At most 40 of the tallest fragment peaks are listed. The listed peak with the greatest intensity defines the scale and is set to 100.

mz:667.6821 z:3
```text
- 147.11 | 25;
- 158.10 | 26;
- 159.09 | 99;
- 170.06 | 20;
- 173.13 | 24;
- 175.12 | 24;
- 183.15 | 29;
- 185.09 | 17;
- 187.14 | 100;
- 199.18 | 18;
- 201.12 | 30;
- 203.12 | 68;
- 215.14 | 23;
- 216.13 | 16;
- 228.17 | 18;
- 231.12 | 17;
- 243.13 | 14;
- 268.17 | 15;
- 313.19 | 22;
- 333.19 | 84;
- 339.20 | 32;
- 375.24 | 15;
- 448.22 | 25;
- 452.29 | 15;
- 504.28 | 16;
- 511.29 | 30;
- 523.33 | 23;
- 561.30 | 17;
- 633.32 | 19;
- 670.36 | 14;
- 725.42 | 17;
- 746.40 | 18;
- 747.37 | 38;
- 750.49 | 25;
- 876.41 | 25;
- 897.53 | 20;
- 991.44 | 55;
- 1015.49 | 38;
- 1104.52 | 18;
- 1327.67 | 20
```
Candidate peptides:
#1 VKPLGALAM[Oxidation]IDEGELDWK 99%
Modifications: oxidation on M9
Calculated monoisotopic mass: 2000.0289 Da
Error: -2.2 ppm
Backbone bonds with an ion: 10 of 17
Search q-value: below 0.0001
Stretches of unproven order: V1-K2, P3-A8, G13-E14
Matched peaks: [(147.11, "y1"), (159.09, "imm W"), (228.17, "b2"), (268.17, "int PLG"), (313.19, "int GALA"), (333.19, "y2"), (339.20, "int PLGA"), (448.22, "y3"), (452.29, "int PLGAL"), (523.33, "int PLGALA"), (561.30, "y4"), (747.37, "y6"), (750.49, "b8"), (876.41, "y7"), (897.53, "b9"), (991.44, "y8"), (1104.52, "y9")]

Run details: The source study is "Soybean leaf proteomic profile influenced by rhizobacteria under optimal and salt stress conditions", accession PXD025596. The material is from Glycine max. The sample: material: leaf; setting: growth chamber, vermiculite; time: 28 days after planting. Digestion protease: trypsin. Acquisition was done on Q Exactive HF.